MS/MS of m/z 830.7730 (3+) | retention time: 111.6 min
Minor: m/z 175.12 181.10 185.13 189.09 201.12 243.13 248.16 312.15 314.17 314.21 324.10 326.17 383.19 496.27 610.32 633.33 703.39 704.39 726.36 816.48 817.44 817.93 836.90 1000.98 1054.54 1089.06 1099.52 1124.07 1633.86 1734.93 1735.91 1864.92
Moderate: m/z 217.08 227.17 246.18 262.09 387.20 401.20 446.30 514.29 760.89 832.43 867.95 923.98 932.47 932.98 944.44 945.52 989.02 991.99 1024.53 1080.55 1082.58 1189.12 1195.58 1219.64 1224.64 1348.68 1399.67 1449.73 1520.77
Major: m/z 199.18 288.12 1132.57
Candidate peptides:
- ILSEALETLATEHHELEQSLVK, near certain
Modifications: none | Mass error: -1.7 ppm | Bonds covered: 18 of 21 | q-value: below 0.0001 | From protein: Oxysterol-binding protein-related protein 1 (OSBPL1A, Q9BXW6) | Protein's organism: Homo sapiens | Neutral mass: 2489.297 Da | Order not fixed by the main ion series: E17-Q18, S19-L20, V21-K22
Annotated peaks:
a2: 199.18
y20²⁺: 1132.57
internal SEA: 288.12
y16²⁺+i: 932.98
b2: 227.17
y17²⁺: 989.02
y15²⁺: 867.95
y9: 1082.58
y18²⁺: 1024.53
y16²⁺: 932.47
y13: 1520.77
y10: 1219.64
y12: 1449.73
internal LSEA: 401.20
internal SE: 217.08
y8: 945.52
y19-NH3²⁺: 1080.55
y13²⁺: 760.89
y2: 246.18
y11: 1348.68
b5: 514.29
y4: 446.30
y21²⁺: 1189.12
internal LS: 201.12
y20-NH3²⁺: 1124.07
y19²⁺: 1089.06
internal LE: 243.13
b3: 314.21
b5-H2O: 496.27
y7: 816.48
y14²⁺: 817.44
internal SE-CO: 189.09
internal EAL: 314.17
internal AL: 185.13
y6: 703.39
y14: 1633.86
y10²⁺: 610.32

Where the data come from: Origin (species): Homo sapiens. The proteins underwent trypsin digestion. MS/MS acquired on Orbitrap Fusion Lumos.